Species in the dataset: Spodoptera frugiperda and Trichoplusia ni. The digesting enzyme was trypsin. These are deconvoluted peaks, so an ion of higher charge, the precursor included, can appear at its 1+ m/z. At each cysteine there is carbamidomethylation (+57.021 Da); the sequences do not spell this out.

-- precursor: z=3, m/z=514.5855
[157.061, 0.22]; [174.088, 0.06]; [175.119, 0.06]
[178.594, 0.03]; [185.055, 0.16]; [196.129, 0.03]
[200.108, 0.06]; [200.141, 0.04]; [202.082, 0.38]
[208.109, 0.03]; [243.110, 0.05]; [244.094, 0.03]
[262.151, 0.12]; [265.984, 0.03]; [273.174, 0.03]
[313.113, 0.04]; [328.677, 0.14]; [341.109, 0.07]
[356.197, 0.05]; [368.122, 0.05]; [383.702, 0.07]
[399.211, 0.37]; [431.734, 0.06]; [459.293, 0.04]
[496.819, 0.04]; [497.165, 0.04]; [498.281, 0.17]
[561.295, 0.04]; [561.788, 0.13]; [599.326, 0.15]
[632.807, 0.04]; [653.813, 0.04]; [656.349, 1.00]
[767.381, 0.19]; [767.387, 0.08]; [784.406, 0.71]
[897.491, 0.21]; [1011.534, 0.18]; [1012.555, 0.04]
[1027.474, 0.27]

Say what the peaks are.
{"175.12": "y1 +R", "262.15": "y2 +S", "399.21": "y3 +H", "200.11": "y3^2", "498.28": "y4 +V", "599.33": "y5 +T", "656.35": "y6 +G", "328.68": "y6^2", "784.41": "y7 +Q", "897.49": "y8 +L", "1011.53": "y9 +N", "202.08": "b2 +SN", "767.38": "y7-NH3", "383.70": "y7-H2O^2", "561.30": "y10-H2O^2", "561.79": "y10-NH3^2", "185.06": "b2-NH3", "174.09": "a2", "243.11": "int(NQ)"}

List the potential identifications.
SNSNQNLQGTVHSR
Assignment confidence: 99%
Competing matches: none found